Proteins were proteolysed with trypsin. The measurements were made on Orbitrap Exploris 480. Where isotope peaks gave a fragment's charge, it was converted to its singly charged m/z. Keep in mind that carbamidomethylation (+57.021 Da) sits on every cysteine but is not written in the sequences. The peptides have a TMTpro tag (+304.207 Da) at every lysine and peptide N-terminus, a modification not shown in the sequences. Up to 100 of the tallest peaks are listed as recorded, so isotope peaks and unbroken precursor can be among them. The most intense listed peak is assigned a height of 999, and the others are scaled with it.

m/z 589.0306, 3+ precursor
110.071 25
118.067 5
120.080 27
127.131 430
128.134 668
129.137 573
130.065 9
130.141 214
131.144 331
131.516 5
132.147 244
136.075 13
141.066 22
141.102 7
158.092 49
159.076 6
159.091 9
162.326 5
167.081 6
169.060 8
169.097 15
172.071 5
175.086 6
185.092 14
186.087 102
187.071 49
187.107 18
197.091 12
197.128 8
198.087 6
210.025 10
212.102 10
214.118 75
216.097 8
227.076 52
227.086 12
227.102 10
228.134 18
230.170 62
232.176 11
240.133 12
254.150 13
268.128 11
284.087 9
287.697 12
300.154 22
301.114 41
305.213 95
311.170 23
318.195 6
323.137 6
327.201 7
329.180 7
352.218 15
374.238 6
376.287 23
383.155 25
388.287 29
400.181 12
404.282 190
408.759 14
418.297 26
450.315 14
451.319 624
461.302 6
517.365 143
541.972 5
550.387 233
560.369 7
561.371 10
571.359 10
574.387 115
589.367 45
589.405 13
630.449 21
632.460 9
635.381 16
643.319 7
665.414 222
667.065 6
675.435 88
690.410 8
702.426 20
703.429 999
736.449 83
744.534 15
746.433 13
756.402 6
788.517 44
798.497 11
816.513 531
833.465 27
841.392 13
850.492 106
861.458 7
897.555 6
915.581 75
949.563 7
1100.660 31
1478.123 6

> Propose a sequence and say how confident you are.
VLGEIVNADVK
Conf.: near certain, 99%

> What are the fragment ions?
b4: 703.429
tag reporter: 128.134
y1: 451.319
tag reporter: 129.137
b5: 816.513
tag reporter: 127.131
tag reporter: 131.144
tag reporter: 132.147
y2: 550.387
y3: 665.414
tag reporter: 130.141
b1: 404.282
b2: 517.365
b3: 574.387
y5: 850.492
int(NA): 186.087
whole tag: 305.213
a4: 675.435
y4: 736.449
b6: 915.581
int(VN): 214.118
int(GE): 187.071
int(NA-CO): 158.092
a5: 788.517
int(NAD): 301.114
b8: 1100.660
y5-NH3: 833.465
a1: 376.287
int(LGE): 300.154
int(VNAD): 400.181
b5-H2O: 798.497
int(GE-H2O): 169.060
y6: 949.563
int(IVN): 327.201
int(GE-CO): 159.076